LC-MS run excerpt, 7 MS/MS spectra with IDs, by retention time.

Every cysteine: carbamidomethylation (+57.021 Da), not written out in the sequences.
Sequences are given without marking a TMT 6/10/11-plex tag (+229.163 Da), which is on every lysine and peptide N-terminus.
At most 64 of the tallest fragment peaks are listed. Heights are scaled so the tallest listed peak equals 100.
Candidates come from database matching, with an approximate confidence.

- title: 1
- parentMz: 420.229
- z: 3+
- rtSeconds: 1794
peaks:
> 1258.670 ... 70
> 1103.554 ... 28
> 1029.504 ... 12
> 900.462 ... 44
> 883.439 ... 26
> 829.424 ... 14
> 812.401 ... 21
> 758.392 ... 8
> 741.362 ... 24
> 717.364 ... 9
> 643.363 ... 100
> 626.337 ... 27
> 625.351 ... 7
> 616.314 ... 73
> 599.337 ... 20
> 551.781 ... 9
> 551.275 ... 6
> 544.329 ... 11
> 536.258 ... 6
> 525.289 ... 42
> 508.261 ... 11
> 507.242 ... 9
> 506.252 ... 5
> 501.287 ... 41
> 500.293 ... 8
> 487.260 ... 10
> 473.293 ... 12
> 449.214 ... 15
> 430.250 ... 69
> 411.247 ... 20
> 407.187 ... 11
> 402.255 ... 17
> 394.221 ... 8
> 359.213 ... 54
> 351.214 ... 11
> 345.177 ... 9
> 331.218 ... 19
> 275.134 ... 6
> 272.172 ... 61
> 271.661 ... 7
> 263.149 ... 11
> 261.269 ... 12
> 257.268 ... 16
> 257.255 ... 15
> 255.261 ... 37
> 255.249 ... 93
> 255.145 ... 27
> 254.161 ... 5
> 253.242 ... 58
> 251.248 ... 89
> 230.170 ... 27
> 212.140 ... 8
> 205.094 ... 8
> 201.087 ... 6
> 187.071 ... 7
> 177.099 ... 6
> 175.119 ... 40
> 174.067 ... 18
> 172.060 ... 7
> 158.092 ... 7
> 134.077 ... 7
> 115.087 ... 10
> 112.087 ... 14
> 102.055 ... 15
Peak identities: 643.363: y5; 616.314: b4; 1258.670: p; 430.250: b2; 272.172: y2; 359.213: b1; 900.462: y8; 525.289: y4-NH3; 501.287: b3; 175.119: y1; 230.170: tag ion; 255.145: y2-NH3; 626.337: y5-NH3; 883.439: y8-NH3; 741.362: y6-NH3; 812.401: y7-NH3; 411.247: y3-NH3; 331.218: a1; 402.255: a2; 102.055: Imm-E; 112.087: Imm-R-NH3; 829.424: y7; 473.293: a3; 263.149: y4-NH3++; 717.364: b5; 758.392: y6; 271.661: y4++; 625.351: y5-H2O; 187.071: internal AD; 158.092: y1-NH3; 254.161: y2-H2O
Ranking:
1. EAADTNRPR (very high)
Chemical formula: C48[13C]4H88N17[15N]O18
Calculated monoisotopic mass: 1257.6629 Da
Share of listed intensity explained: 61%

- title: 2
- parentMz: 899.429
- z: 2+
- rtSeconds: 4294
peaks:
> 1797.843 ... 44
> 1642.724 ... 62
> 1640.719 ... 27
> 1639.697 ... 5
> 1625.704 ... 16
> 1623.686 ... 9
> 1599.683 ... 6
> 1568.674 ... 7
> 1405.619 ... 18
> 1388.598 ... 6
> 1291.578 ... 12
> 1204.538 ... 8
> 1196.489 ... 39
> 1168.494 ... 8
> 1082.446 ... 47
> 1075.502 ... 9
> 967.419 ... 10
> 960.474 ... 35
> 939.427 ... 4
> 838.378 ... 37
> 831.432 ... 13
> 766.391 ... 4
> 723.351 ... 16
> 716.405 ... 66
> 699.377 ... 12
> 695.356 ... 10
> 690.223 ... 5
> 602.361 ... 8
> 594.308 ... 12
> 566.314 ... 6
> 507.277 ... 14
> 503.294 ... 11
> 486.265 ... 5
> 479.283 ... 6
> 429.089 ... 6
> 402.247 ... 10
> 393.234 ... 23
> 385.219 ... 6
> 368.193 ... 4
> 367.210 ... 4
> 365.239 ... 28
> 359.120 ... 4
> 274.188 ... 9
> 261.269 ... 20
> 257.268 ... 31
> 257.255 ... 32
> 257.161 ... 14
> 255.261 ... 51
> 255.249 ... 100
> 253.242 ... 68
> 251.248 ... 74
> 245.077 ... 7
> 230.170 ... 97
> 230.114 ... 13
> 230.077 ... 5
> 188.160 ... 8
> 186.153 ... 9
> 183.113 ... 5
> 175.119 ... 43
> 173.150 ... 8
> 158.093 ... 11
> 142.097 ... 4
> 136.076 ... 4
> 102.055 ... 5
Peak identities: 230.170: tag ion; 716.405: y6; 1082.446: b7; 1797.843: p; 175.119: y1; 1196.489: b8; 838.378: b5; 960.474: y8; 365.239: a1; 393.234: b1; 1405.619: y12; 723.351: b4; 507.277: b2; 257.161: y2-NH3; 831.432: y7; 230.114: internal TQ; 1291.578: y11; 699.377: y6-NH3; 594.308: b3; 503.294: y4; 158.093: y1-NH3; 695.356: a4; 402.247: y3; 967.419: b6; 1075.502: y9; 274.188: y2; 602.361: y5; 1204.538: y10; 1168.494: a8; 245.077: internal ED; 479.283: a2; 566.314: a3; 385.219: y3-NH3; 1388.598: y12-NH3; 102.055: Imm-E; 230.077: internal DN; 486.265: y4-NH3; 939.427: a6; 359.120: internal EDN; 136.076: Imm-Y
Ranking:
1. YNSEDEDNVTQVR (very high)
Chemical formula: C71[13C]4H117N20[15N]O30
Calculated monoisotopic mass: 1796.8380 Da
Share of listed intensity explained: 57%

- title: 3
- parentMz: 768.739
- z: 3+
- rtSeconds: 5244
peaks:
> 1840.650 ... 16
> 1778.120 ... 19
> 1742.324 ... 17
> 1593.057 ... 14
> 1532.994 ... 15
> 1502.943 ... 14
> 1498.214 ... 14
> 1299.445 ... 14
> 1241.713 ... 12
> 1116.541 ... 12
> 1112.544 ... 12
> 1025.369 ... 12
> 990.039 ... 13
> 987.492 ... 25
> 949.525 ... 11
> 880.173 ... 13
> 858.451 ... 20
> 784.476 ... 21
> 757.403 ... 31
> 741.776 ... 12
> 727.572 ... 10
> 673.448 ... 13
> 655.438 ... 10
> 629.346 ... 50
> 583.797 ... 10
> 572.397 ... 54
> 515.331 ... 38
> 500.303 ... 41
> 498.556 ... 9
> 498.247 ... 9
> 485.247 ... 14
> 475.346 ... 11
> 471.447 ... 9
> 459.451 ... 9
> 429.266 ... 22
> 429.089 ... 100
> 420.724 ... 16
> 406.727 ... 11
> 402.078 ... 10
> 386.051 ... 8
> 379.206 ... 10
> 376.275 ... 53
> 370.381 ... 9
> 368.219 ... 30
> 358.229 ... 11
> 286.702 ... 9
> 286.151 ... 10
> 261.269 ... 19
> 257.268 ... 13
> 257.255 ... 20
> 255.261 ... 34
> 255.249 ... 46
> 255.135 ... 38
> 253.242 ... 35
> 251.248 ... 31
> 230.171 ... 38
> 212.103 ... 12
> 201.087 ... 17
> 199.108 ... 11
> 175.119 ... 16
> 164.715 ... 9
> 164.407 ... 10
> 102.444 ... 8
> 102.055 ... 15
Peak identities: 572.397: y3; 376.275: y1; 629.346: b4; 500.303: b3; 230.171: tag ion; 757.403: b5; 987.492: b7; 429.266: b2; 784.476: y5-H2O; 858.451: b6; 102.055: Imm-E; 673.448: y4; 1116.541: b8; 358.229: b1; 475.346: y2; 655.438: y4-H2O; 286.702: y3++
Ranking:
1. QAAEQTEEAESVETPVK (very high)
Chemical formula: C92[13C]8H164N22[15N]2O37
Calculated monoisotopic mass: 2303.1898 Da
Share of listed intensity explained: 34%

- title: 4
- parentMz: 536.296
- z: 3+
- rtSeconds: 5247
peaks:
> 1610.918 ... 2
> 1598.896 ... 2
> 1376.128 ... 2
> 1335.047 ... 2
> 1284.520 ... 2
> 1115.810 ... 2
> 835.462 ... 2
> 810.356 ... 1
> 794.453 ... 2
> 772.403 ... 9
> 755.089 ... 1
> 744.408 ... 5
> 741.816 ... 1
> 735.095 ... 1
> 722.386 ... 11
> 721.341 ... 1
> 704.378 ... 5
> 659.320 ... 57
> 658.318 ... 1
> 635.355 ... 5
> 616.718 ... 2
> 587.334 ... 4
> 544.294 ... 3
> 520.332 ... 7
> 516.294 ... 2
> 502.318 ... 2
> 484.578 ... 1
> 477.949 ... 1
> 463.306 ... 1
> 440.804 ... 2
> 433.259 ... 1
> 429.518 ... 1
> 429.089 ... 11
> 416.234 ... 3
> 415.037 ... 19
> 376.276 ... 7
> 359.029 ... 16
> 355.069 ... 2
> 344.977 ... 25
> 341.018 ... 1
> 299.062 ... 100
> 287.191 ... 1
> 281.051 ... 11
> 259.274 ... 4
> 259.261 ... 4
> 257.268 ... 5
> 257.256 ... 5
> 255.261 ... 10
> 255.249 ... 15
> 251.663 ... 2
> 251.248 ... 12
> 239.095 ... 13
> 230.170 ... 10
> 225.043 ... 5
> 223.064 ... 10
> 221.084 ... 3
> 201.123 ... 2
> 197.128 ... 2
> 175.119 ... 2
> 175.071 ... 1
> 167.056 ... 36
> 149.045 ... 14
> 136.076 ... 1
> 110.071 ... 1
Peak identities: 659.320: b4; 722.386: y5; 230.170: tag ion; 772.403: b5; 520.332: y3; 376.276: y1; 744.408: a5; 704.378: y5-H2O; 635.355: y4; 416.234: b2; 544.294: b3; 251.663: y3-H2O++; 502.318: y3-H2O; 516.294: a3; 287.191: b1; 463.306: y2
Ranking:
1. GEQDLISDGSK (very high)
Chemical formula: C62[13C]8H117N15[15N]2O25
Calculated monoisotopic mass: 1605.8616 Da
Share of listed intensity explained: 26%

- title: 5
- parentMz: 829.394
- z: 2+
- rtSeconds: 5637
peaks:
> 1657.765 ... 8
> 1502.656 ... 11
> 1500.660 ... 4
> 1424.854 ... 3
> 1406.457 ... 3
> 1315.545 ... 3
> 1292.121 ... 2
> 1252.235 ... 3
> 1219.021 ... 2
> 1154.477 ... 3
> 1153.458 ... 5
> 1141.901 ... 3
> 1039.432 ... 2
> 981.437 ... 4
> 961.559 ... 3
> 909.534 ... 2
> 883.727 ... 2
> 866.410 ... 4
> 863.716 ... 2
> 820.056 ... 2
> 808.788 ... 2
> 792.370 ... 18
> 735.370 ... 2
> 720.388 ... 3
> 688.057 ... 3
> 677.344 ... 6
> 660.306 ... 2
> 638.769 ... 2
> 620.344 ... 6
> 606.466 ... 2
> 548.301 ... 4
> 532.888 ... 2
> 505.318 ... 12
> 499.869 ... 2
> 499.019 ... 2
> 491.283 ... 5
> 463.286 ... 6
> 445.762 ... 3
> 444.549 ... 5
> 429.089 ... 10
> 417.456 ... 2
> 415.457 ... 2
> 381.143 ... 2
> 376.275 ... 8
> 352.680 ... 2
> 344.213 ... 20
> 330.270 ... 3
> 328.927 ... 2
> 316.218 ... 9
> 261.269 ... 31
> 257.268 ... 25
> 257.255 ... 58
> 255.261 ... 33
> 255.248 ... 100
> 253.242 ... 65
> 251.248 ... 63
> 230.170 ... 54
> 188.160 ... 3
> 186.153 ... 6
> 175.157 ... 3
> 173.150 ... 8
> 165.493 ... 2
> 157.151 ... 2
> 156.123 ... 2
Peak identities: 230.170: tag ion; 344.213: b1; 792.370: b5; 505.318: y2; 316.218: a1; 376.275: y1; 1657.765: p; 463.286: a2; 620.344: y3; 677.344: b4; 1153.458: b8; 491.283: b2; 981.437: y6; 866.410: y5; 548.301: b3; 735.370: y4
Ranking:
1. NFGEDMDDEK (very high)
Chemical formula: C64[13C]8H110N14[15N]2O26S
Calculated monoisotopic mass: 1656.7707 Da
Share of listed intensity explained: 26%

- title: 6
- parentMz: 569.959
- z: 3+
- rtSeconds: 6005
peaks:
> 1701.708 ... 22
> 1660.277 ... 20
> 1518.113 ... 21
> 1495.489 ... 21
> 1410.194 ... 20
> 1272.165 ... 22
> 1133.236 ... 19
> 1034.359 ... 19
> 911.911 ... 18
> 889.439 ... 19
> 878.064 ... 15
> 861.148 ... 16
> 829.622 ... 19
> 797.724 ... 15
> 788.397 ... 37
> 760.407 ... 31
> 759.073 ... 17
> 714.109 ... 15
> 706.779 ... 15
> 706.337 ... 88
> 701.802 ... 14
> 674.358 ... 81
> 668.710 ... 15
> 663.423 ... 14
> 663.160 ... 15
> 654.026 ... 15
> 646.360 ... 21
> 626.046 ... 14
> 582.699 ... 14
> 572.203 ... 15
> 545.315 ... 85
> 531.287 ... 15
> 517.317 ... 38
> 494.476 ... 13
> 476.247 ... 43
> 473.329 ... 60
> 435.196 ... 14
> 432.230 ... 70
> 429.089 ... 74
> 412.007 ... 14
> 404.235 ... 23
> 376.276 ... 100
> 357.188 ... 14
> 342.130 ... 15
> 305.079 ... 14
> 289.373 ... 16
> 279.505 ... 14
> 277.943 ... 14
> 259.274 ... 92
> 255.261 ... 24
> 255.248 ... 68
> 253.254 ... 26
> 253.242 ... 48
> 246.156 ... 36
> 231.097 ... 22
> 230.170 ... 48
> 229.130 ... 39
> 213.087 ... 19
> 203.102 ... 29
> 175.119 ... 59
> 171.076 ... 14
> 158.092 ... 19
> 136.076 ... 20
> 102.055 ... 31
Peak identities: 706.337: y6; 545.315: b3; 674.358: b4; 432.230: b2; 175.119: y1; 230.170: tag ion; 476.247: y4; 229.130: y2-NH3; 517.317: a3; 788.397: b5; 246.156: y2; 760.407: a5; 102.055: Imm-E; 404.235: a2; 646.360: a4; 889.439: b6; 158.092: y1-NH3; 357.188: y3-H2O
Ranking:
1. DSLENTLTETEAR (very high)
Chemical formula: C67[13C]4H119N18[15N]O29
Calculated monoisotopic mass: 1706.8526 Da
Share of listed intensity explained: 41%

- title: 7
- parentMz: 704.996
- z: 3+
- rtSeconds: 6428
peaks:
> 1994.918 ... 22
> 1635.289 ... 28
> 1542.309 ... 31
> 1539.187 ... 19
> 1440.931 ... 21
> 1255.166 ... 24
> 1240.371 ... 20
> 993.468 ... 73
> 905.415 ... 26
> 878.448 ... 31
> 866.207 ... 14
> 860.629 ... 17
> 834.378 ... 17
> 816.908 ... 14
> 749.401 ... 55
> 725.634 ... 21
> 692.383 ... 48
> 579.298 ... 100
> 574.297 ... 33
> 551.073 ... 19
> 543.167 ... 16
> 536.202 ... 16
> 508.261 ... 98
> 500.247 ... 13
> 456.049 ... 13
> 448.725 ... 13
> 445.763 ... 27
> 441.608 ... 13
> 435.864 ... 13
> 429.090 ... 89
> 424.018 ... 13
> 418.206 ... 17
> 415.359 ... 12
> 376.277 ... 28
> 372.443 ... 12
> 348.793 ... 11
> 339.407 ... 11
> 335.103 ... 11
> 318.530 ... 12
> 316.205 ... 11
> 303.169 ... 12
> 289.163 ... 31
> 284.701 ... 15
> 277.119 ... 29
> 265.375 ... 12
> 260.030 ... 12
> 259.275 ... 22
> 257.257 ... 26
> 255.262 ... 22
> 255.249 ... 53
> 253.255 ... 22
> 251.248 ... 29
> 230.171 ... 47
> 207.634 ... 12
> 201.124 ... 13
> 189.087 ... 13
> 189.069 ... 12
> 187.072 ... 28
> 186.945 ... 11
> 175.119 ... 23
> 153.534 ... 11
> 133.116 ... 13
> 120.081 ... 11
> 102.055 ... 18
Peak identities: 579.298: b3; 508.261: b2; 993.468: b7; 749.401: b5; 692.383: b4; 230.171: tag ion; 574.297: y5; 289.163: y2; 878.448: b6; 905.415: y8; 175.119: y1; 102.055: Imm-E; 418.206: y3; 834.378: y7; 500.247: y4-NH3
Ranking:
1. YDALGEDTNAEMGVENR (very high)
Chemical formula: C84[13C]4H138N23[15N]O34S
Calculated monoisotopic mass: 2111.9633 Da
Share of listed intensity explained: 40%

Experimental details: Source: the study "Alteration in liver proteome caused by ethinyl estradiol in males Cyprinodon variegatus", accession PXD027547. Organism(s): Cyprinodon variegatus. Liver proteins extracted in urea/thiourea/CHAPS by sonication, acetone precipitated, trypsin digested, TMT10-plex labelled, pooled, high-pH reversed-phase fractionated into 8 fractions; nanoLC (EASY-nLC) ESI-MS/MS on LTQ Orbitrap Elite. The sample: run type: fraction series; material: liver; sex: male; TMT mix: 5 ethinyl estradiol 100 ng/L pools and 5 solvent control (DMSO) pools; time: 7 days exposure. Digested with trypsin. Acquisition was done on LTQ Orbitrap Elite.